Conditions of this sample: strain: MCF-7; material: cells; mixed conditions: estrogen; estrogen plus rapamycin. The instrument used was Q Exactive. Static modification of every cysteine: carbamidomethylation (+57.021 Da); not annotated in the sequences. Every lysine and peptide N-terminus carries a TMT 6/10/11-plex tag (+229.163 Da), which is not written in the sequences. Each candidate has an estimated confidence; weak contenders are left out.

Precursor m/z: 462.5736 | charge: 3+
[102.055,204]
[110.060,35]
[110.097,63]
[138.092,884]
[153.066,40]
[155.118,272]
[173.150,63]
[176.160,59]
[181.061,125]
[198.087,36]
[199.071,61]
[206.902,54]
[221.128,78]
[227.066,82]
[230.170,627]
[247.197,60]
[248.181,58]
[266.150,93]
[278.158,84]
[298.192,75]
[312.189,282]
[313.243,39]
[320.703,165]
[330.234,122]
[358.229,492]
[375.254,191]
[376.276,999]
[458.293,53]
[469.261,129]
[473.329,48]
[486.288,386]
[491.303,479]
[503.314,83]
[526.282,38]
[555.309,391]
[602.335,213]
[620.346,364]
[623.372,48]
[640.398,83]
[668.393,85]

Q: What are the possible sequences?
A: QQS[+79.9663]IEDK
Certainty: very strong
Next best: none found

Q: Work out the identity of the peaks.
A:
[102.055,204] imm E
[110.060,35] none
[110.097,63] none
[138.092,884] none
[153.066,40] none
[155.118,272] none
[173.150,63] none
[176.160,59] none
[181.061,125] none
[198.087,36] none
[199.071,61] none
[206.902,54] none
[221.128,78] none
[227.066,82] none
[230.170,627] intact tag
[247.197,60] none
[248.181,58] none
[266.150,93] none
[278.158,84] none
[298.192,75] none
[312.189,282] none
[313.243,39] none
[320.703,165] none
[330.234,122] a1
[358.229,492] b1
[375.254,191] none
[376.276,999] y1
[458.293,53] a2
[469.261,129] b2-NH3
[473.329,48] none
[486.288,386] b2
[491.303,479] y2
[503.314,83] none
[526.282,38] none
[555.309,391] b3-H3PO4
[602.335,213] y3-H2O
[620.346,364] y3
[623.372,48] none
[640.398,83] none
[668.393,85] b4-H3PO4

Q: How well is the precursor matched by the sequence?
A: The m/z calculates to 462.5741, so the error is -1.1 ppm.

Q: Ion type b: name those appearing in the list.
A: b1 and b2.

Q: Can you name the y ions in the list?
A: y1, y2 and y3.

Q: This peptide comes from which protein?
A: Protein PRRC2B (PRRC2B, Q5JSZ5), residues 478 to 484.